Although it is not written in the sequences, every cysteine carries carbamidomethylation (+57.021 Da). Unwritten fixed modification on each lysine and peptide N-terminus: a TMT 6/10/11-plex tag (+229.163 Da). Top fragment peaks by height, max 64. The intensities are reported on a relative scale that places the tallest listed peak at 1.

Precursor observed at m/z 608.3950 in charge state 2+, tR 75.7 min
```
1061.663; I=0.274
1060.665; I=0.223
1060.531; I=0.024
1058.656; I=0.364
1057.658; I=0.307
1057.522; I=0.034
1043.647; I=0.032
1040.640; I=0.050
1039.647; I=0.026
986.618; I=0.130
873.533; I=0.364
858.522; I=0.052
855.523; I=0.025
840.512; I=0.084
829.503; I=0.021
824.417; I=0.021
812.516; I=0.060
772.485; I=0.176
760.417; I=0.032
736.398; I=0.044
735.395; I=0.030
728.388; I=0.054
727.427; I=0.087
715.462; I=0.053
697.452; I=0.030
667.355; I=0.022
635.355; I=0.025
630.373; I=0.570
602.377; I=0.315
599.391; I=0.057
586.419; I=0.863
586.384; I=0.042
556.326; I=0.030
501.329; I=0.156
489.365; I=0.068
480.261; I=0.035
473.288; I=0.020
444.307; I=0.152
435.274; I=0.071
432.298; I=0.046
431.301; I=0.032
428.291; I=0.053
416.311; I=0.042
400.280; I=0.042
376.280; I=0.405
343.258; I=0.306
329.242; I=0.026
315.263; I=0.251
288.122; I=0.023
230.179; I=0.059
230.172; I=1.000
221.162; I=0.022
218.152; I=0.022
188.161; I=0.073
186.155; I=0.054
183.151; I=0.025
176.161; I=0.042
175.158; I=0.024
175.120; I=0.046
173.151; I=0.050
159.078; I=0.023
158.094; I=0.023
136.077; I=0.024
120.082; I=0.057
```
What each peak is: 159.078: internal TG; 230.172: intact tag; 288.122: internal TGE; 315.263: a1; 343.258: b1; 376.280: y1; 416.311: a2; 444.307: b2; 489.365: y2; 501.329: b3; 586.419: y3; 599.391: p-H2O++; 602.377: a4; 630.373: b4; 697.452: y4-H2O; 715.462: y4; 727.427: b5; 772.485: y5; 812.516: a6; 840.512: b6; 855.523: y6-H2O; 873.533: y6
Suggested sequence: LTGEPLK
Probability: 0.99
Modified residues: only the fixed ones
Formula: C50[13C]8H100N10[15N]2O15
Monoisotopic mass: 1214.7640 Da
Mass error: +9.4 ppm
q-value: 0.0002
From protein: Pyridinium-3,5-bisthiocarboxylic acid mononucleotide nickel insertion protein (larC, B8G2K7)
Protein positions: 374-380
Species: Desulfitobacterium hafniense
Residues whose order the peaks leave open: none

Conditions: The biological material was derived from Desulfitobacterium hafniense DCB-2. The sample: strain: DCB-2; material: cells; extract: OFF-Gel peptide fraction; fraction: 07. Protein digestion was performed with trypsin. Acquired on Orbitrap Fusion Lumos with HCD.